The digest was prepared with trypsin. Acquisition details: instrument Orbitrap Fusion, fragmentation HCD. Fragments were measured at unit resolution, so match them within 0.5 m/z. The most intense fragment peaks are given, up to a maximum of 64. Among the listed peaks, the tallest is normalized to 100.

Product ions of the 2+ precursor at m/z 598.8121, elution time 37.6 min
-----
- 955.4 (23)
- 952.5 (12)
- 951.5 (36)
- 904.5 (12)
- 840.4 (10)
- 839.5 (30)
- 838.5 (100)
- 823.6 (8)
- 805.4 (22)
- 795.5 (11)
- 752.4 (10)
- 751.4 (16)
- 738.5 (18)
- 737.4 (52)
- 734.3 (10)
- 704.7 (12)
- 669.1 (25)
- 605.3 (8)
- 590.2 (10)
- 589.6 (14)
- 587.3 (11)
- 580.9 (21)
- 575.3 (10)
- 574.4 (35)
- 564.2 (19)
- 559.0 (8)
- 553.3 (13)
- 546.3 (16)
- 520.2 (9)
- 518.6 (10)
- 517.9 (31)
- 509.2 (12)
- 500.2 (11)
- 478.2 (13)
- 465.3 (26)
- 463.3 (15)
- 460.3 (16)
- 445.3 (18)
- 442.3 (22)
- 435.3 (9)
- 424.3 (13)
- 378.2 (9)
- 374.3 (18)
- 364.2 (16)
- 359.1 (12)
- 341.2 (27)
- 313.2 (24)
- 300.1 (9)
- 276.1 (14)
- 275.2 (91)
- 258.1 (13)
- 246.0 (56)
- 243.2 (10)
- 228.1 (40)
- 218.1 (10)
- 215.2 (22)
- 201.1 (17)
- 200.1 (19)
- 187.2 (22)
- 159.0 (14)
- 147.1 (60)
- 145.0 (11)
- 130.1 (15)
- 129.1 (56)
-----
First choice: SGTLTYEAVKQ (99%)
Mods: none
Chemical formula: C52H85N13O19
Monoisotopic mass: 1195.6085 Da
Precursor mass error: +1.0 ppm
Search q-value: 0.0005
Precursor neutral mass: 1195.610 Da
Peptide ends: one end was not made by the enzyme
Residues the ladder does not order: S1-G2
Labelled peaks: y7 (838.5); y2 (275.2); y1 (147.1); b3 (246.0); y1-H2O (129.1); y6 (737.4); b3-H2O (228.1); y8 (951.5); y5 (574.4); y7+i (839.5); b4-H2O (341.2); b5-H2O (442.3); b8-H2O (805.4); y4 (445.3); y3 (374.3); y6+i (738.5); b5 (460.3); b4 (359.1); b9-H2O (904.5); y8+i (952.5); b2 (145.0); y5+i (575.3); b7-H2O (734.3); a3 (218.1); b6-H2O (605.3)